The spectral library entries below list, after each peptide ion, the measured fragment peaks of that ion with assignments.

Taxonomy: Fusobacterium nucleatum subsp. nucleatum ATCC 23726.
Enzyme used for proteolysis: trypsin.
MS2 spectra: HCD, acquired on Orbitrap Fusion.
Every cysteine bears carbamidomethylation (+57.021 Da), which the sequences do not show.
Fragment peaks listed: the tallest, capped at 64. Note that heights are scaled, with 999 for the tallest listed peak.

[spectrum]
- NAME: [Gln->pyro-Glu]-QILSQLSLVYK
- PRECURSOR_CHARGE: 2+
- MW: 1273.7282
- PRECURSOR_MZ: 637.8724
Ion m/z & INTENSITY & assignment \\
120.081 & 175 &  \\
129.102 & 107 & y1-H2O \\
130.086 & 55 & y1-NH3 \\
147.112 & 90 & y1 \\
173.129 & 160 &  \\
173.414 & 121 &  \\
173.450 & 999 &  \\
175.120 & 114 &  \\
181.306 & 60 &  \\
197.129 & 107 & a2 \\
201.123 & 127 &  \\
207.116 & 154 & b2-H2O \\
216.099 & 124 &  \\
225.197 & 181 &  \\
253.192 & 231 &  \\
281.187 & 126 &  \\
303.212 & 188 &  \\
310.178 & 292 & y2 \\
337.731 & 69 &  \\
409.245 & 117 & y3 \\
410.235 & 62 &  \\
609.364 & 235 & y5 \\
722.448 & 227 & y6 \\
812.961 & 120 &  \\
918.981 & 130 &  \\
937.535 & 125 & y8 \\
Estimated confidence: almost certain

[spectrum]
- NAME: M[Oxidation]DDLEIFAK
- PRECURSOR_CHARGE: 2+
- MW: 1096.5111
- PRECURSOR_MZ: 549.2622
Ion m/z & INTENSITY & assignment \\
120.081 & 466 & imm(F) \\
127.087 & 75 &  \\
128.107 & 88 &  \\
129.102 & 573 & y1-H2O \\
130.086 & 339 & y1-NH3 \\
136.076 & 260 &  \\
147.113 & 736 & y1 \\
173.129 & 190 &  \\
173.424 & 205 &  \\
173.461 & 250 &  \\
175.119 & 74 &  \\
197.165 & 155 &  \\
199.072 & 218 & b2-CH4SO \\
200.140 & 141 & y2-H2O \\
201.123 & 170 & y2-NH3 \\
215.140 & 84 & LE-CO internal \\
217.065 & 250 &  \\
218.150 & 744 & y2 \\
229.119 & 137 & DL internal \\
235.145 & 144 &  \\
242.113 & 73 &  \\
243.135 & 208 & LE internal \\
261.160 & 81 & IF internal \\
263.071 & 340 & b2 \\
296.087 & 112 &  \\
314.100 & 283 & b3-CH4SO \\
326.136 & 80 &  \\
338.186 & 72 &  \\
344.147 & 74 & DDL internal \\
354.131 & 259 &  \\
356.218 & 86 & LEI internal \\
358.163 & 267 & DLE internal \\
365.219 & 999 & y3 \\
378.098 & 402 & b3 \\
390.201 & 79 & EIF internal \\
427.182 & 73 & b4-CH4SO \\
437.248 & 86 &  \\
455.186 & 73 &  \\
471.247 & 95 & DLEI internal \\
473.191 & 207 & DDLE internal \\
478.304 & 517 & y4 \\
480.737 & 83 &  \\
483.175 & 210 &  \\
491.186 & 80 & b4 \\
508.259 & 82 &  \\
511.174 & 72 &  \\
517.264 & 282 & precursor-CH4SO++ \\
538.215 & 90 &  \\
541.256 & 89 &  \\
556.225 & 228 & b5-CH4SO \\
586.280 & 73 &  \\
587.373 & 118 &  \\
589.335 & 165 & y5-H2O \\
596.252 & 89 &  \\
607.346 & 540 & y5 \\
614.384 & 72 &  \\
620.228 & 119 & b5 \\
669.307 & 163 & b6-CH4SO \\
720.429 & 363 & y6 \\
746.455 & 96 &  \\
835.453 & 265 & y7 \\
899.509 & 119 &  \\
950.483 & 225 & y8 \\
960.457 & 312 &  \\
Estimated confidence: almost certain

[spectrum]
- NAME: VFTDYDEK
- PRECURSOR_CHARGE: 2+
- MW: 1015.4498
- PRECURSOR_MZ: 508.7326
Ion m/z & INTENSITY & assignment \\
110.071 & 113 &  \\
120.080 & 999 & imm(F) \\
129.102 & 540 & y1-H2O \\
130.086 & 64 & y1-NH3 \\
136.076 & 706 & imm(Y) \\
147.113 & 165 & y1 \\
173.128 & 128 &  \\
173.437 & 183 &  \\
175.119 & 116 &  \\
195.086 & 84 &  \\
217.083 & 113 & TD internal \\
219.149 & 852 & a2 \\
221.129 & 57 & FT-CO internal \\
240.134 & 82 &  \\
245.077 & 51 & DE internal \\
247.145 & 225 & b2 \\
249.123 & 64 & FT internal \\
250.121 & 96 &  \\
251.103 & 50 & DY-CO internal \\
252.112 & 53 &  \\
257.130 & 106 &  \\
258.145 & 364 & y2-H2O \\
262.153 & 56 &  \\
275.138 & 47 &  \\
276.156 & 371 & y2 \\
278.115 & 247 &  \\
279.100 & 104 & DY internal \\
285.642 & 96 &  \\
299.139 & 131 &  \\
327.137 & 75 &  \\
359.167 & 77 &  \\
376.196 & 188 &  \\
380.147 & 58 & TDY internal \\
391.185 & 266 & y3 \\
394.124 & 78 & DYD internal \\
396.158 & 61 &  \\
408.135 & 47 &  \\
441.177 & 256 &  \\
461.156 & 53 &  \\
480.256 & 61 &  \\
495.174 & 137 & TDYD internal \\
513.254 & 154 &  \\
524.254 & 57 &  \\
537.256 & 49 &  \\
552.249 & 243 &  \\
554.249 & 379 & y4 \\
569.270 & 103 &  \\
570.276 & 888 &  \\
624.233 & 81 &  \\
669.275 & 198 & y5 \\
683.359 & 634 &  \\
687.315 & 50 &  \\
693.346 & 46 &  \\
715.311 & 178 &  \\
732.337 & 146 &  \\
770.321 & 616 & y6 \\
780.303 & 102 &  \\
796.443 & 238 &  \\
818.388 & 83 &  \\
834.408 & 47 &  \\
899.385 & 96 & y7-H2O \\
900.368 & 65 & y7-NH3 \\
917.391 & 238 & y7 \\
959.501 & 117 &  \\
Estimated confidence: almost certain

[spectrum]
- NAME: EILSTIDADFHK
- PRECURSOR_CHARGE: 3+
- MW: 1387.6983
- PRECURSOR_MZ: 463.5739
Ion m/z & INTENSITY & assignment \\
129.066 & 226 &  \\
129.102 & 324 & y1-H2O \\
130.086 & 164 & y1-NH3 \\
136.076 & 120 &  \\
143.081 & 138 &  \\
147.113 & 309 & y1 \\
156.076 & 103 &  \\
161.092 & 205 &  \\
167.055 & 83 &  \\
169.134 & 106 &  \\
171.076 & 112 &  \\
173.129 & 243 &  \\
173.389 & 83 &  \\
173.440 & 795 &  \\
173.473 & 111 &  \\
183.114 & 82 &  \\
187.144 & 515 &  \\
189.087 & 219 &  \\
197.128 & 882 &  \\
198.129 & 147 &  \\
199.181 & 90 &  \\
201.124 & 170 &  \\
215.140 & 882 & a2 \\
225.124 & 137 & b2-H2O \\
229.120 & 97 &  \\
238.158 & 77 &  \\
243.137 & 176 & b2 \\
258.146 & 177 &  \\
266.160 & 329 & y2-H2O \\
284.169 & 613 & y2 \\
285.138 & 153 &  \\
289.162 & 81 &  \\
302.099 & 95 & DAD internal \\
313.654 & 83 &  \\
314.173 & 77 &  \\
335.176 & 133 &  \\
356.228 & 77 &  \\
359.030 & 458 &  \\
360.031 & 519 &  \\
361.030 & 353 &  \\
366.667 & 77 & y6++ \\
400.159 & 78 & DFH internal \\
423.203 & 105 & y7++ \\
430.089 & 135 &  \\
431.089 & 148 &  \\
431.240 & 324 & y3 \\
459.296 & 126 &  \\
471.201 & 85 & ADFH internal \\
546.267 & 124 & y4 \\
556.303 & 147 &  \\
558.235 & 90 &  \\
586.231 & 148 &  \\
587.217 & 79 &  \\
588.341 & 106 &  \\
604.239 & 80 &  \\
617.307 & 399 & y5 \\
699.356 & 107 &  \\
714.333 & 111 & y6-H2O \\
732.334 & 999 & y6 \\
845.423 & 347 & y7 \\
846.415 & 158 &  \\
946.417 & 95 &  \\
1033.507 & 136 & y9 \\
1034.492 & 110 &  \\
Estimated confidence: almost certain

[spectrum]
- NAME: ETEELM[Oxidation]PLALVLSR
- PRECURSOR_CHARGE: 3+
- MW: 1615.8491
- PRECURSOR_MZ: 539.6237
Ion m/z & INTENSITY & assignment \\
140.071 & 78 &  \\
157.134 & 26 & LA-CO internal \\
166.053 & 30 &  \\
173.451 & 80 &  \\
175.119 & 110 & y1 \\
180.102 & 79 &  \\
183.149 & 285 & PL-CO internal \\
185.092 & 97 &  \\
185.129 & 35 & LA internal \\
185.165 & 48 & LV-CO internal \\
195.077 & 38 &  \\
203.103 & 45 & a2 \\
211.144 & 65 & PL internal \\
213.087 & 119 & b2-H2O \\
213.160 & 43 & LV internal \\
231.098 & 54 & b2 \\
241.082 & 67 & EE-H2O internal \\
245.094 & 25 & M[Oxidation]P internal \\
245.125 & 41 & y2-NH3 \\
259.093 & 107 & EE internal \\
261.128 & 50 & LM[Oxidation] internal \\
262.151 & 101 & y2 \\
282.182 & 78 & PLA internal \\
284.198 & 50 & ALV internal \\
296.126 & 24 &  \\
308.160 & 26 &  \\
324.120 & 65 &  \\
326.172 & 31 &  \\
342.130 & 107 & b3-H2O \\
354.167 & 67 &  \\
358.204 & 66 &  \\
360.139 & 54 & b3 \\
366.151 & 50 &  \\
372.168 & 108 &  \\
375.155 & 34 &  \\
375.237 & 263 & y3 \\
390.171 & 57 & ELM[Oxidation] internal \\
395.267 & 34 & PLAL internal \\
434.786 & 54 & y8++ \\
453.162 & 61 &  \\
471.174 & 182 & b4-H2O \\
473.213 & 27 &  \\
474.304 & 399 & y4 \\
489.183 & 85 & b4 \\
494.335 & 26 & PLALV internal \\
501.203 & 73 &  \\
519.212 & 40 & EELM[Oxidation] internal \\
520.231 & 31 &  \\
548.235 & 25 &  \\
556.263 & 23 &  \\
566.246 & 72 &  \\
574.274 & 27 & a5 \\
584.256 & 159 & b5-H2O \\
587.388 & 478 & y5 \\
589.387 & 29 &  \\
602.265 & 127 & b5 \\
658.425 & 999 & y6 \\
661.885 & 31 &  \\
685.307 & 26 & b6-CH4SO \\
713.280 & 47 &  \\
731.290 & 118 & b6-H2O \\
749.300 & 135 & b6 \\
771.508 & 104 & y7 \\
868.558 & 628 & y8 \\
Estimated confidence: almost certain

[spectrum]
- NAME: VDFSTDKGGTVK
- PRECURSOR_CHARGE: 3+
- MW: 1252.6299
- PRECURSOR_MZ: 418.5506
Ion m/z & INTENSITY & assignment \\
120.080 & 703 & imm(F) \\
129.102 & 432 & y1-H2O \\
130.086 & 362 & y1-NH3 \\
136.076 & 59 &  \\
143.118 & 51 &  \\
147.112 & 397 & y1 \\
157.133 & 97 &  \\
158.092 & 59 &  \\
169.097 & 164 &  \\
169.134 & 51 &  \\
171.076 & 48 &  \\
173.435 & 102 &  \\
175.086 & 76 &  \\
175.118 & 110 &  \\
183.149 & 141 &  \\
185.128 & 50 &  \\
187.108 & 192 & a2 \\
189.093 & 47 &  \\
197.129 & 53 &  \\
207.113 & 119 &  \\
215.101 & 105 & b2 \\
217.095 & 90 &  \\
226.119 & 59 &  \\
235.108 & 999 &  \\
237.121 & 66 &  \\
244.130 & 52 &  \\
246.181 & 57 & y2 \\
254.654 & 65 &  \\
260.197 & 108 &  \\
263.103 & 147 &  \\
263.659 & 185 &  \\
297.155 & 46 &  \\
320.202 & 76 &  \\
368.729 & 227 &  \\
389.252 & 144 &  \\
392.115 & 48 &  \\
399.154 & 47 &  \\
403.229 & 72 & y8++ \\
437.738 & 46 & y9-H2O++ \\
443.262 & 100 & y5-H2O \\
446.744 & 139 & y9++ \\
461.276 & 268 & y5 \\
463.152 & 52 &  \\
520.274 & 56 & y10++ \\
526.313 & 320 &  \\
558.289 & 50 &  \\
571.796 & 71 &  \\
587.313 & 94 &  \\
589.370 & 231 & y6 \\
629.301 & 53 &  \\
639.396 & 198 &  \\
647.309 & 54 &  \\
651.307 & 83 &  \\
658.345 & 219 &  \\
659.340 & 97 &  \\
704.396 & 165 & y7 \\
722.344 & 190 &  \\
736.445 & 135 &  \\
737.430 & 55 &  \\
787.431 & 47 & y8-H2O \\
805.448 & 161 & y8 \\
806.439 & 68 &  \\
874.470 & 68 & y9-H2O \\
892.475 & 312 & y9 \\
Estimated confidence: almost certain